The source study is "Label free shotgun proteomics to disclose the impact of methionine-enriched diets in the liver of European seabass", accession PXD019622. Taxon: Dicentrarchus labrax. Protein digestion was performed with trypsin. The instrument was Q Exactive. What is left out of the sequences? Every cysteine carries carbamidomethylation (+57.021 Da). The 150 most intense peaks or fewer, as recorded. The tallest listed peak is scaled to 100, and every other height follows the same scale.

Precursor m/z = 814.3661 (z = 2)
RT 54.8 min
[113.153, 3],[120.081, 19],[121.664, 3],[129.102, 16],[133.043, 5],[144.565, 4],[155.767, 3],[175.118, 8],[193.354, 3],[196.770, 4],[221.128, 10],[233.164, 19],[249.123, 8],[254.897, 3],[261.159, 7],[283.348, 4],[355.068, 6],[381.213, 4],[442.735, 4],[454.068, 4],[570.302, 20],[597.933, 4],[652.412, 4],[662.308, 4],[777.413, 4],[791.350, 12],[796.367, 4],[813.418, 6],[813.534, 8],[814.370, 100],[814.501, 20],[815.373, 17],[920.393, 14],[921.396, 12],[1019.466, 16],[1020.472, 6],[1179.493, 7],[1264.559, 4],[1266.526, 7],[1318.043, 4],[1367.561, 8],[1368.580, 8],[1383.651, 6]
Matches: {"FLTSCVEETEEQR": 0.99}
Calculated mass: 1626.7196 Da
Explained intensity: 57%
Protein: Rab proteins geranylgeranyltransferase component A (chm, A0A8P4KPF9)
Residues: 260-272
Taxon: Dicentrarchus labrax
Measured neutral mass: 1626.718 Da
Peak identities:
- 120.081: imm F
- 133.043: imm C(cam)
- 175.118: y1+
- 233.164: a2+
- 261.159: b2+
- 662.308: y5+
- 791.350: y6+
- 814.370: precursor++
- 920.393: y7+
- 921.396: y7+ isotope
- 1019.466: y8+
- 1020.472: y8+ isotope
- 1179.493: y9+
- 1266.526: y10+
- 1367.561: y11+